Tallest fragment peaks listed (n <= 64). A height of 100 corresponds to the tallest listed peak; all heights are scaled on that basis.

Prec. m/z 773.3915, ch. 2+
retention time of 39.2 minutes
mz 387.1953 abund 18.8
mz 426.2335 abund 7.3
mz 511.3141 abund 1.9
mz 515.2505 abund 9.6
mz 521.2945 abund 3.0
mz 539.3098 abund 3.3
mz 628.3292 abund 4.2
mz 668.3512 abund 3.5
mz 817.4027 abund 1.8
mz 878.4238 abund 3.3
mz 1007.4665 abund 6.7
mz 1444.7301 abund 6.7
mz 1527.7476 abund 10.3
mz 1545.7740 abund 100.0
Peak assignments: y3 = 387.1953, y4 = 515.2505, y5 = 628.3292, y7 = 878.4238, y8 = 1007.4665, y12 = 1444.7301, b4 = 426.2335, b5 = 539.3098, b6 = 668.3512, b5-H2O = 521.2945, a5 = 511.3141, prec = 1545.7740
ID: TPLNLESYLQPDR
Est. probability: 0.99
Runners-up: -
PTMs: none
Calculated monoisotopic mass: 1544.7835 Da
Share of listed intensity explained: 93%
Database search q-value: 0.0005
Precursor neutral mass: 1544.768 Da
Cleavage: one end was not made by the enzyme

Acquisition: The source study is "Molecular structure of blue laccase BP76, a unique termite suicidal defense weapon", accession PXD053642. The sample was taken from Neocapritermes taracua. Recorded for this sample: material: purified blue laccase BP76 protein; extract: LysC and trypsin digest. The peptides result from digestion with trypsin. Recorded on timsTOF SCP.